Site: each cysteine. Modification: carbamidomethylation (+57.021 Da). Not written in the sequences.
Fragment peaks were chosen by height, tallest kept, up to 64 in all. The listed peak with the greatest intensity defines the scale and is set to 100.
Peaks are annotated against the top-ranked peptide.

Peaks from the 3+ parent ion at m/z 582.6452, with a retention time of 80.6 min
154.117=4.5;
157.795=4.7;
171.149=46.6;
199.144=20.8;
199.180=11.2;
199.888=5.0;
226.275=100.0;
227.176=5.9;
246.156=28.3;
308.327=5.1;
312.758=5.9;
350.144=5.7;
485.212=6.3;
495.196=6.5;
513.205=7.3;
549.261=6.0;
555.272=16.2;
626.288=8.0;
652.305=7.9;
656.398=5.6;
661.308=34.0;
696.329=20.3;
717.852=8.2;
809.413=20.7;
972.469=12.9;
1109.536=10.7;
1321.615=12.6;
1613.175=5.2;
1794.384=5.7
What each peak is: 246.156 (y2 +AR) | 549.261 (y5 +TSD) | 696.329 (y6 +F) | 809.413 (y7 +I) | 972.469 (y8 +Y) | 1109.536 (y9 +H) | 555.272 (y9^2) | 1321.615 (y11 +PD) | 661.308 (y11^2) | 717.852 (y12^2 +I) | 199.144 (b2 +VV) | 652.305 (y11-18^2) | 171.149 (a2) | 199.180 (internal-II-28) | 227.176 (internal-II) | 350.144 (internal-PDH) | 513.205 (internal-PDHY) | 626.288 (internal-PDHYI)
Peptide matches:
1) VVIIPDHYIFTSDAR (0.99)
Theoretical neutral mass: 1744.9148 Da; Explained intensity: 65%; Cleavages seen: 9 of 14; Protein match: Aconitase/3-isopropylmalate dehydratase large subunit alpha/beta/alpha domain-containing protein (CHLRE_01g004500v5, A8JG03); Location: 105-119; Precursor neutral mass: 1744.914 Da; Order not shown by the fragments: P5-D6, T11-D13, A14-R15

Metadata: Organisms in this study: Synechocystis sp. PCC 6803 and Chlamydomonas reinhardtii. Sample conditions: extract: co-immunoprecipitation eluate, in-gel trypsin digest. Digestion of the proteins employed trypsin. Which fragmentation method? HCD.